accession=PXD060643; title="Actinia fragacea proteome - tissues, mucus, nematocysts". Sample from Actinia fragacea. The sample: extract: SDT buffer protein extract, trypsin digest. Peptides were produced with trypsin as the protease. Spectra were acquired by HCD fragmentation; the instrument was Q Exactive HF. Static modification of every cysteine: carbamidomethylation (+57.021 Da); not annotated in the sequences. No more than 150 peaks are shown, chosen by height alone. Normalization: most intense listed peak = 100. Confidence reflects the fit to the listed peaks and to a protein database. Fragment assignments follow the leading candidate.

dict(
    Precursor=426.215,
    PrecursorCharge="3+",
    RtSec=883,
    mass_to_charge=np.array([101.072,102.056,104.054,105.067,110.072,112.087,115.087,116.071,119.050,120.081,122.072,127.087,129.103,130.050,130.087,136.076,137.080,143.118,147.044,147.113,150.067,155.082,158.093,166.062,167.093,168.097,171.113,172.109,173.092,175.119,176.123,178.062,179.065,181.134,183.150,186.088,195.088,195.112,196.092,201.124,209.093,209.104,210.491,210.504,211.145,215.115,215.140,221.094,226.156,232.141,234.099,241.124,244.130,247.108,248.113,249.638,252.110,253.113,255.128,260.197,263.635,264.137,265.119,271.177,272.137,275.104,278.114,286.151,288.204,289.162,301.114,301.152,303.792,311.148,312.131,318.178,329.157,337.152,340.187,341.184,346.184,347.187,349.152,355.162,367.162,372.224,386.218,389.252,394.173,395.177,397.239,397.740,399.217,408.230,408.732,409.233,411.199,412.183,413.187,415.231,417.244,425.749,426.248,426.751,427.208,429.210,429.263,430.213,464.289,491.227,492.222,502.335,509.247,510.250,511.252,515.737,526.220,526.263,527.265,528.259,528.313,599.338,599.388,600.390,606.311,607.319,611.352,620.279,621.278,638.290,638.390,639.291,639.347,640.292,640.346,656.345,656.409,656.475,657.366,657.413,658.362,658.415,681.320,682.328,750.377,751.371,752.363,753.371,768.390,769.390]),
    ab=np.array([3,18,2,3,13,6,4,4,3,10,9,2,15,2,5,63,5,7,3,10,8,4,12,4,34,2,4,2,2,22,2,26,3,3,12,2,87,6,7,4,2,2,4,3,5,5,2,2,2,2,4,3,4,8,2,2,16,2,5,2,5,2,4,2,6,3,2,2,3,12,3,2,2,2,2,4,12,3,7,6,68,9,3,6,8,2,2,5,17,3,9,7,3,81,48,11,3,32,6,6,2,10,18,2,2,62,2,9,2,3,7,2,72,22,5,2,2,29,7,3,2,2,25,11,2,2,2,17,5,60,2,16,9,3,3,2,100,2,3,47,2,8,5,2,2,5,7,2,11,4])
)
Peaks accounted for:
175.119 y(1)
232.141 y(2)
289.162 y(3)
346.184 y(4)
509.247 y(5)
255.128 y(5)++
638.290 y(6)
751.371 y(7)
244.130 b(2)
301.152 b(3)
429.210 b(4)
526.263 b(5)
263.635 b(5)++
639.347 b(6)
768.390 b(7)
158.093 y(1)-NH3
215.115 y(2)-NH3
272.137 y(3)-NH3
329.157 y(4)-NH3
492.222 y(5)-NH3
620.279 y(6)-H2O
411.199 b(4)-H2O
412.183 b(4)-NH3
750.377 b(7)-H2O
611.352 a(6)
183.150 int PL-CO
186.088 int GQ
211.145 int PL
221.094 int YG
278.114 int YGG
301.114 int DGQ
340.187 int PLE
101.072 immonium Q
102.056 immonium E
112.087 immonium R-NH3
136.076 immonium Y
137.080 immonium Y isotope
176.123 y(1) isotope
264.137 b(5)++ isotope
347.187 y(4) isotope
413.187 b(4)-NH3 isotope
430.213 b(4) isotope
510.250 y(5) isotope
511.252 y(5) 2nd isotope
527.265 b(5) isotope
621.278 y(6)-H2O isotope
639.291 y(6) isotope
640.292 y(6) 2nd isotope
640.346 b(6) isotope
769.390 b(7) isotope
Peptide call: KDGQPLEYGGGR
Reliability: 99%
Formula: C54H85N17O19
Theoretical neutral mass: 1275.6208 Da
Explained intensity: 44%
Neutral mass: 1275.623 Da
Peptide ends: one end was not made by the enzyme